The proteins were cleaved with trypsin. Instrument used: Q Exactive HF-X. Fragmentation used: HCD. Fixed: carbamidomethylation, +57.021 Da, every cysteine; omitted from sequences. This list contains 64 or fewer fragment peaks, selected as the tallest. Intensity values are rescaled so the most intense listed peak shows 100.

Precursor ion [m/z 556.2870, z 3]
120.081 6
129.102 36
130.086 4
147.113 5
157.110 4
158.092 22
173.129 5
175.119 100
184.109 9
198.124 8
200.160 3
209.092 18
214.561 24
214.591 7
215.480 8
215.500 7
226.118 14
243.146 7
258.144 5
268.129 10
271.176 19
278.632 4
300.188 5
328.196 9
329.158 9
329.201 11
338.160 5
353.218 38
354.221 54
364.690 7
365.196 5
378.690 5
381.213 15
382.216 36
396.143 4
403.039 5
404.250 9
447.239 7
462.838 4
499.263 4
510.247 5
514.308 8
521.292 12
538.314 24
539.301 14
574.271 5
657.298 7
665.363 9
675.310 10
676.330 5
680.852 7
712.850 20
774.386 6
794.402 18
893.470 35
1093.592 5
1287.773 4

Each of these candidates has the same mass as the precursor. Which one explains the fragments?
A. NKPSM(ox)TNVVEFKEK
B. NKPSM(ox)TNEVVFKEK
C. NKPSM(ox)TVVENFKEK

Choice C, NKPSM(ox)TVVENFKEK. Count of matched b and y ions: 8 for A, 8 for B and 13 for C.

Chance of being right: 0.98
Fragment assignments:
147.113	y1 +K
404.250	y3 +KE
665.363	y5 +NF
794.402	y6 +E
893.470	y7 +V
447.239	y7^2
1093.592	y9 +TV
712.850	y12^2 +PSM(ox)
243.146	b2 +NK
574.271	b5 +PSM(ox)
675.310	b6 +T
338.160	b6^2
774.386	b7 +V
129.102	y1-H2O
130.086	y1-NH3
258.144	y2-H2O
226.118	b2-NH3
278.632	b5-H2O^2
657.298	b6-H2O
329.158	b6-H2O^2
378.690	b7-H2O^2
120.081	imm. F